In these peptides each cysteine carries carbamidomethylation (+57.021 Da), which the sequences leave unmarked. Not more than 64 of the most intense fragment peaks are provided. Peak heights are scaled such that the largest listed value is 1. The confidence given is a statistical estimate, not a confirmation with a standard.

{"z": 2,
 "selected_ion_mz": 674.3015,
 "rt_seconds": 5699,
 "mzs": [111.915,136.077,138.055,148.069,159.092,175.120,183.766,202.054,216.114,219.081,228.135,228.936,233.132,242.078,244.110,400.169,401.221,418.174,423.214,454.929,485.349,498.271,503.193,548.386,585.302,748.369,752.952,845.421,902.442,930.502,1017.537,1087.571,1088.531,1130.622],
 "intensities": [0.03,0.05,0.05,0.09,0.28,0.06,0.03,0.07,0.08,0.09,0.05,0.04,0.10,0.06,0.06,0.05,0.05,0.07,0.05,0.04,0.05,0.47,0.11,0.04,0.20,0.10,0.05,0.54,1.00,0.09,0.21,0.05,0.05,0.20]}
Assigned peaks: imm. Y at 136.077 | imm. W at 159.092 | y1 at 175.120 | int. GW-CO at 216.114 | b3-H2O at 242.078 | int. GW at 244.110 | y3 at 401.221 | y7(2+) at 423.214 | y4 at 498.271 | b5 at 503.193 | y5 at 585.302 | y6 at 748.369 | y7 at 845.421 | y8 at 902.442 | y9 at 1088.531
Best candidate: DSGWGPYSPPER [secure]
Formula: C60H82N16O20
Precursor error: -0.5 ppm
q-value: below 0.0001
Source protein: Fibronectin type-III domain-containing protein (let-805, Q9UB28)
Observed mass: 1346.588 Da
Order not shown by the fragments: D1-G3, P10-E11

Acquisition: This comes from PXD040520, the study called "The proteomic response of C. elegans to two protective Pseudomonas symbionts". The sample was taken from Caenorhabditis elegans. The study asks how two protective Pseudomonas isolates from the natural C. elegans microbiota change the host proteome. Wild-type worms were raised on peptone-free medium plates with lawns of P. lurida MYb11, P. fluorescens MYb115 or the control E. coli OP50, and were harvested as young adults, with four biological replicates per diet. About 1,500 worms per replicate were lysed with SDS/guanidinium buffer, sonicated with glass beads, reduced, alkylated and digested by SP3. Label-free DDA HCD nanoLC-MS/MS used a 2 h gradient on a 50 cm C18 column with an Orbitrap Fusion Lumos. Conditions of this sample: material: whole body; genotype: wild type; treatment: Pseudomonas lurida MYb11; time: 12 h post L4 (young adult); medium: peptone-free medium plates. The enzyme used for digestion was trypsin. MS instrument: Orbitrap Fusion Lumos | fragmentation: HCD.